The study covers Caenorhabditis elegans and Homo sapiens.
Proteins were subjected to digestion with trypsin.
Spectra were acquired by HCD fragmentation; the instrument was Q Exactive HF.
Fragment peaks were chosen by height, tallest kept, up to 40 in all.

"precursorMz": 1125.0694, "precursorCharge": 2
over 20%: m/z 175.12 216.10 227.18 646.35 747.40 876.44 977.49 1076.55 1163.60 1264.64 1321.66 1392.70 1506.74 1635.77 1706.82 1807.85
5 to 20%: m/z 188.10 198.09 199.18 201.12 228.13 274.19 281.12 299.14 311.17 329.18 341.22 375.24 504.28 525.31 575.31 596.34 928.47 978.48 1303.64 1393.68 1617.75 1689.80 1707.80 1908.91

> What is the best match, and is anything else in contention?
LLNTTAENAGTSVTETAAETVR [99%]

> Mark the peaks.
175.12 y1, 274.19 y2, 375.24 y3, 504.28 y4, 575.31 y5, 646.35 y6, 747.40 y7, 876.44 y8, 977.49 y9, 1076.55 y10, 1163.60 y11, 1264.64 y12, 1321.66 y13, 1392.70 y14, 1506.74 y15, 1635.77 y16, 1706.82 y17, 1807.85 y18, 1908.91 y19, 227.18 b2, 341.22 b3, 928.47 b9, 1303.64 y13-H2O, 1689.80 y17-NH3, 525.31 b5-H2O, 596.34 b6-H2O, 199.18 a2, 188.10 NT-CO internal, 198.09 NT-H2O internal, 201.12 VT internal, 216.10 NT internal, 228.13 LN internal, 311.17 LNT-H2O internal, 329.18 LNT internal

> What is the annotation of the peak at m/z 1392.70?
The ion at m/z 1392.70 is y14, corresponding to the last 14 residues (AGTSVTETAAETVR), charge 1+.